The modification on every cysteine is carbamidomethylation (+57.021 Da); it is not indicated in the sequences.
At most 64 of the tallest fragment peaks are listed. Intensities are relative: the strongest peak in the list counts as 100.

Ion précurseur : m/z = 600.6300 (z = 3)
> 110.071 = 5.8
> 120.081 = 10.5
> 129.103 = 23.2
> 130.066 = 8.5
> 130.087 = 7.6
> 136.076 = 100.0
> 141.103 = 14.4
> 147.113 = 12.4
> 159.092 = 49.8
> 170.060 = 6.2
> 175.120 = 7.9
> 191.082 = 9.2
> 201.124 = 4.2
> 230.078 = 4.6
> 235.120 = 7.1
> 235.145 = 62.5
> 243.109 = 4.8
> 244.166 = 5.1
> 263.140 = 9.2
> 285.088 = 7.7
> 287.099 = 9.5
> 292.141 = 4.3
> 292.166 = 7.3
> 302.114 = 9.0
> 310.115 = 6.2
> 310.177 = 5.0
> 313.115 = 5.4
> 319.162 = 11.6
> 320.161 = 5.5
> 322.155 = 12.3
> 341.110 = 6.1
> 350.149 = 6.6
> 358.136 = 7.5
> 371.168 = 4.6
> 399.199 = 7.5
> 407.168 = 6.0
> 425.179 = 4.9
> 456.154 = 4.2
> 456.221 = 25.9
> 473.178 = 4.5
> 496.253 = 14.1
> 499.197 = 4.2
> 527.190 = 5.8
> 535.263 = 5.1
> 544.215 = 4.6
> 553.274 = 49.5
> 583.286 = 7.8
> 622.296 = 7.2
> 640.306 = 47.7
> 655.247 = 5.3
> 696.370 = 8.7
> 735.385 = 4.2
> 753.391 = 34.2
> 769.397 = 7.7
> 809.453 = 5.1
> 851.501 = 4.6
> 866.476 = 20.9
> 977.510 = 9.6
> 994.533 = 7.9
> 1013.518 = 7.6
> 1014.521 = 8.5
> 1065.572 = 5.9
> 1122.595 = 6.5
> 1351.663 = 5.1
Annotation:
ion	m/z
y3 +DKG	319.162
y4 +H	456.221
y5 +P	553.274
y6 +S	640.306
y7 +I	753.391
y8 +I	866.476
y9 +Q	994.533
y10 +A	1065.572
y11 +G	1122.595
y13 +DN	1351.663
b2 +VY	263.140
y5-H2O	535.263
y6-H2O	622.296
y7-H2O	735.385
y9-NH3	977.510
a2	235.145
int(IS)	201.124
int(DN)	230.078
int(PH)	235.120
int(NGA)	243.109
int(DNG)	287.099
int(WD)	302.114
int(YW-CO)	322.155
int(YW)	350.149
int(DNGA)	358.136
int(NGAQ)	371.168
int(WDNG)	473.178
imm. H	110.071
imm. Y	136.076
imm. W	159.092
ID: VYWDNGAQIISPHDKG
Confidence: secure, 99%
Modified residues: none
Elemental formula: C81H118N22O25
Calculated monoisotopic mass: 1798.8638 Da
Intensity explained: 68%
Bond coverage: 11 of 15
Species: Homo sapiens
Measured neutral mass: 1798.868 Da
Stretches of unproven order: V1-Y2, D4-N5, D14-G16

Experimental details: This sample is of Homo sapiens origin. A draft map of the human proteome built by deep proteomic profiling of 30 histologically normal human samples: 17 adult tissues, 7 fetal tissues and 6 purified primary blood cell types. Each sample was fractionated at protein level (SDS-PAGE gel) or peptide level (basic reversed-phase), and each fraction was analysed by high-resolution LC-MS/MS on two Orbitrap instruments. Experimental condition: clinical group: histologically normal; time: adult; material: retina; extract: SDS-PAGE gel protein fractionation; method: gel fractionation, LTQ Orbitrap Elite; fraction: 10. The fragments were produced by HCD.